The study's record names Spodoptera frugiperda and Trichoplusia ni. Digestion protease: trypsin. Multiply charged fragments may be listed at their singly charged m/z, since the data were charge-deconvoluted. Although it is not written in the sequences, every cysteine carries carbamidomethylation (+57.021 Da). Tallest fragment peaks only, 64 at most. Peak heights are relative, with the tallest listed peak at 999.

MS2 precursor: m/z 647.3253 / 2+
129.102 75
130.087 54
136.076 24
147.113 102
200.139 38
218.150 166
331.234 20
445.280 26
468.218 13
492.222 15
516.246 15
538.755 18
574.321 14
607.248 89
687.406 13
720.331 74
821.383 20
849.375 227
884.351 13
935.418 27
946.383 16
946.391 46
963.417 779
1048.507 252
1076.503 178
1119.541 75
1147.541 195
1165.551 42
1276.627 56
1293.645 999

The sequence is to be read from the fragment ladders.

At charge 2+, a precursor m/z of 647.3253 gives a neutral mass of 1292.636 Da.

y ions read from the C-terminal end; the starting point is water plus a proton (19.018):
y1 147.113: +128.095 = K
y2 218.150: +71.037 = A
y3 331.234: +113.084 = L/I
y4 445.280: +114.046 = N
y5 574.321: +129.041 = E
y6 687.406: +113.085 = L/I
From the final y ion to the whole peptide (MH+): 606.24 = a stretch that the mass alone does not identify

b series | from N-terminus | start H+ (1.007):
b? 492.222: +491.215 = a stretch that the mass alone does not identify
b? 607.248: +115.026 = D
b? 720.331: +113.083 = L/I
b? 849.375: +129.044 = E
b? 963.417: +114.042 = N
b? 1076.503: +113.086 = L/I
b? 1147.541: +71.038 = A
Taking water and the last b ion from MH+ leaves 128.09 = K

Combined: [491.215 Da]DLENLAK. These steps give only the mass of each gap. Read L as L or I.

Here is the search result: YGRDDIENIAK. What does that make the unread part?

YGRD accounts for the 491.215 gap (calc. 491.213).
Total: 1292.636 Da calculated, 1292.636 Da from the precursor.

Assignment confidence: confident, 99%
What each peak is: prec = 1293.645, b(8) = 963.417, a(9) = 1048.507, b(7) = 849.375, b(10) = 1147.541, b(9) = 1076.503, y(2) = 218.150, y(1) = 147.113, b(5) = 607.248, a(10) = 1119.541, y(1)-H2O = 129.102, b(6) = 720.331, y(1)-NH3 = 130.087, b(8)-NH3 = 946.391, y(2)-H2O = 200.139, a(8) = 935.418, y(4) = 445.280, immonium Y = 136.076, a(7) = 821.383, y(3) = 331.234, b(9) 2+ = 538.755, b(4) = 492.222, y(5) = 574.321, y(6) = 687.406